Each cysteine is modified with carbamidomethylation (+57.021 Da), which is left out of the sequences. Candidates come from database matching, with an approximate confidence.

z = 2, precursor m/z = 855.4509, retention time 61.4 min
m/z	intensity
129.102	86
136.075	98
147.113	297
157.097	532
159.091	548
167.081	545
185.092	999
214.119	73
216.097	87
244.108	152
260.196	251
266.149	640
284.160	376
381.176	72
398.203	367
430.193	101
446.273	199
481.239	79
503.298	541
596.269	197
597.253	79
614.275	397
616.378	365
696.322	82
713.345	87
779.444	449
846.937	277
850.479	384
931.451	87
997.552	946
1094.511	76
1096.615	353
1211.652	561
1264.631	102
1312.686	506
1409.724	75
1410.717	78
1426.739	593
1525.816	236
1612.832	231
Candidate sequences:
1. PSVNTDVFAYIGWIK [0.99]
Chemical formula: C82H120N18O22
Calculated mass: 1708.8825 Da
Explained peaks:
b2	185.092
y8	997.552
b3-H2O	266.149
y12	1426.739
y10	1211.652
imm(W)	159.091
b2-H2O	167.081
y4	503.298
a2	157.097
y11	1312.686
y6	779.444
b6	614.275
y7	850.479
b3	284.160
b4	398.203
y5	616.378
y9	1096.615
y1	147.113
prec-NH3++	846.937
y2	260.196
y13	1525.816
y14	1612.832
y3	446.273
b6-H2O	596.269
internal GW	244.108
b12	1264.631
internal VNTD	430.193
imm(Y)	136.075
b9	931.451
b7	713.345
internal NT	216.097
y1-H2O	129.102
b7-NH3	696.322
b6-NH3	597.253
b5-H2O	481.239
y12-NH3 isotope	1410.717
b10	1094.511
y12-NH3	1409.724
internal VN	214.119
b4-NH3	381.176

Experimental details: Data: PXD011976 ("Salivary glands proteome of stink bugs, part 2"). Organism of origin: Nezara viridula. Experimental condition: material: salivary glands; sex and stage: mature female; extract: soluble protein extract, trypsin digest. The protease here was trypsin. Instrument | Q Exactive Plus.